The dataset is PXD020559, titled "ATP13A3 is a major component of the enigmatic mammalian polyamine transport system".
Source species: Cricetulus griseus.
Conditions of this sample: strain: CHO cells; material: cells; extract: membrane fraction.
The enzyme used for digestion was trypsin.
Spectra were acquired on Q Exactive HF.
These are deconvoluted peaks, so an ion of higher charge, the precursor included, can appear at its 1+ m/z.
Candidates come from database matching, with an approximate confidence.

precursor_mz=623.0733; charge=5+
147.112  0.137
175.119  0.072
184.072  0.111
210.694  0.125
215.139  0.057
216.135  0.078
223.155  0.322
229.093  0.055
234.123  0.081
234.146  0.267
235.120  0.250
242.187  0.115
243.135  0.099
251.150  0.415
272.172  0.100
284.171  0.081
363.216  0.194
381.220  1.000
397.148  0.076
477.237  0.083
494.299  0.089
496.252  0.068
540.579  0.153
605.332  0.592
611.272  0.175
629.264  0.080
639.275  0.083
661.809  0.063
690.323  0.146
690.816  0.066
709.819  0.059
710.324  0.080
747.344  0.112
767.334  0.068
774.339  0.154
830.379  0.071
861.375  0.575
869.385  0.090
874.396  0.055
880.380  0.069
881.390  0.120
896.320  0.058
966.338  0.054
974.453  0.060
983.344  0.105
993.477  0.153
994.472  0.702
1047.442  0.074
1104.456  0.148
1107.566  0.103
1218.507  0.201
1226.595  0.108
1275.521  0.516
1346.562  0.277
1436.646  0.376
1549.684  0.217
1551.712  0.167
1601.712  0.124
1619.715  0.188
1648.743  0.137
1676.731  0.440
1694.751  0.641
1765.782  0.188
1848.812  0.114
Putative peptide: LKTENAGDQHGGGGGGGGSGAAGGGGGESYDDPHK, very strong, 99%
Modifications: none | Error: -0.3 ppm | Matched intensity: 55% | Bonds covered: 18 of 34 | Protein match: Heterogeneous nuclear ribonucleoprotein L (Hnrnpl, A0A8C2L885) | Protein positions: 61-95 | Species: Cricetulus griseus | Measured neutral mass: 3110.330 Da
Peak annotations: 147.112 = y1 | 284.171 = y2 | 381.220 = y3 | 496.252 = y4 | 611.272 = y5 | 774.339 = y6 | 861.375 = y7 | 1047.442 = y9 | 1104.456 = y10 | 1218.507 = y12 | 1275.521 = y13 | 1346.562 = y14 | 242.187 = b2 | 661.809 = b14 2+ | 690.323 = b15 2+ | 1436.646 = b16 | 747.344 = b17 2+ | 1694.751 = b20 | 1765.782 = b21 | 363.216 = y3-H2O | 629.264 = y13-H2O 2+ | 709.819 = b16-H2O 2+ | 710.324 = b16-NH3 2+ | 767.334 = b18-NH3 2+ | 1619.715 = b19-H2O | 1676.731 = b20-H2O | 874.396 = b21-H2O 2+ | 229.093 = GGGG internal | 235.120 = PH internal